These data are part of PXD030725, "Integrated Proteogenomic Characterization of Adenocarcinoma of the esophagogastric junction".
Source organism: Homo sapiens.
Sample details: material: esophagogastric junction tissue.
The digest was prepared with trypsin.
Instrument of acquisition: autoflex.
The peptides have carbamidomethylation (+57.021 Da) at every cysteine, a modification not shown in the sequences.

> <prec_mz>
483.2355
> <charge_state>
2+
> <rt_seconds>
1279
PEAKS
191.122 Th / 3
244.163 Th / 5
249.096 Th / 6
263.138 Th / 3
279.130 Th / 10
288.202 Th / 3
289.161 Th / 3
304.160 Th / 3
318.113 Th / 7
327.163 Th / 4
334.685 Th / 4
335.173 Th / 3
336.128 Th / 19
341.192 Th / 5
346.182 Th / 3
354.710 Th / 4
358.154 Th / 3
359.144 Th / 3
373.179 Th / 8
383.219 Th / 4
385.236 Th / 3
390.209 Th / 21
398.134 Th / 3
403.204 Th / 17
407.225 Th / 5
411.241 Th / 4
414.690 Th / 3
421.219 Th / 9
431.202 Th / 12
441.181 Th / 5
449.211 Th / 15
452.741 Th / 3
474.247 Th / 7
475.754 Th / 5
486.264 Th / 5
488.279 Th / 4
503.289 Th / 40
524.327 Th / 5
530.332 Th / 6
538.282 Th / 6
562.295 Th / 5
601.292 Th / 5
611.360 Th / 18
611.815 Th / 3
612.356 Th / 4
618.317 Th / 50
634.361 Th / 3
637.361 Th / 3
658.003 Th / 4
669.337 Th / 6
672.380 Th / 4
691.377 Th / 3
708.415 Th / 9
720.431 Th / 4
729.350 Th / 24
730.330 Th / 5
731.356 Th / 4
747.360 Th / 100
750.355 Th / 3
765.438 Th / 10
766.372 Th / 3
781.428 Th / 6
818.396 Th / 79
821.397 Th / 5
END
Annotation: y2 289.161, y3 390.209, y4 503.289, y5 618.317, y6 747.360, y7 818.396, y3-NH3 373.179, y4-NH3 486.264, y5-NH3 601.292, y6-H2O 729.350, y6-NH3 730.330
Top candidate: FAEDLTNR (confidence 99%)
Mods: none
Calculated monoisotopic mass: 964.4614 Da
Explained intensity: 53%
Backbone bonds with an ion: 6 of 7
Protein: WASH complex subunit 4 (WASHC4, Q2M389)
Neutral mass: 964.456 Da